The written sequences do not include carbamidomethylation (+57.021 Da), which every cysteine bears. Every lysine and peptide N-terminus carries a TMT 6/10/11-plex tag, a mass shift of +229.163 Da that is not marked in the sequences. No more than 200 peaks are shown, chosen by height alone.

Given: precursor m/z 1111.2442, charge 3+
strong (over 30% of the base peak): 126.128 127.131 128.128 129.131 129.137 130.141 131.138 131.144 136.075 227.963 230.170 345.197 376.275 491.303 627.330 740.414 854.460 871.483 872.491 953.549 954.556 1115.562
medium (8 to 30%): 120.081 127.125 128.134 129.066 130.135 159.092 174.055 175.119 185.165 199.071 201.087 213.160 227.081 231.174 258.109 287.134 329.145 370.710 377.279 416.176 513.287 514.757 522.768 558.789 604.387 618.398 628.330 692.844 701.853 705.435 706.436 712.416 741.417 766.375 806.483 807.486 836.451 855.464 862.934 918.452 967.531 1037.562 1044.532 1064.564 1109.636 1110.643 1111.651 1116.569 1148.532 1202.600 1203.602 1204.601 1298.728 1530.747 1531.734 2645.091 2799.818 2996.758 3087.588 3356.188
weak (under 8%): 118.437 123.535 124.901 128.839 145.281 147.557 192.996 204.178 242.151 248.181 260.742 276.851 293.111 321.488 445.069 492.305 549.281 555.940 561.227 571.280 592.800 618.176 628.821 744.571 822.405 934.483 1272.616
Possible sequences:
1. DPANINW[Trp->Kynurenin]ASAGAEYIVESTGVFTTIDK | 0.90
Mods: oxidation to kynurenine on W7 | Cleavages seen: 16 of 26 | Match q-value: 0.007 | Taxon: Drosophila melanogaster | Neutral mass: 3330.711 Da | Residues the ladder does not order: P2-A3, A10-E13, Y14-T19, G20-V21
Labelled peaks:
y(1): 376.275
y(2): 491.303
y(3): 604.387
y(4): 705.435
y(5): 806.483
y(6): 953.549
y(8): 1109.636
b(1): 345.197
b(3): 513.287
b(4): 627.330
b(5): 740.414
b(6): 854.460
b(7): 1044.532
b(8): 1115.562
b(9): 1202.600
b(13): 1530.747
b(6)-H2O: 836.451
a(5): 712.416
internal AG: 129.066
internal IV-CO: 185.165
internal AE: 201.087
internal IV: 213.160
internal GAE: 258.109
internal ASAG: 287.134
internal EY: 293.111
internal AGAE: 329.145
immonium F: 120.081
immonium Y: 136.075
immonium W: 159.092
tag ion: 230.170
reporter: 126.128
reporter: 127.125
reporter: 127.131
reporter: 128.128
reporter: 128.134
reporter: 129.131
reporter: 129.137
reporter: 130.135
reporter: 130.141
reporter: 131.138
reporter: 131.144
tag ion M+1: 231.174
y(1) M+1: 377.279
y(2) M+1: 492.305
b(4) M+1: 628.330
y(4) M+1: 706.436
b(5) M+1: 741.417
y(5) M+1: 807.486
b(6) M+1: 855.464
y(6) M+1: 954.556
y(8) M+1: 1110.643
y(8) M+2: 1111.651
b(8) M+1: 1116.569
b(9) M+1: 1203.602
b(9) M+2: 1204.601

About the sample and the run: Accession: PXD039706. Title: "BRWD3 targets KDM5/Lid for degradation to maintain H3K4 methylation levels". Organism(s): Drosophila melanogaster. Conditions of this sample: material: embryos; time: 18-24 h after egg laying; extract: anti-HA immunoprecipitation; mixed conditions: BRWD3-HA IP and Oregon-R control IP, 3 replicates each. The proteins underwent trypsin digestion. Run on Orbitrap Fusion, fragmented with HCD.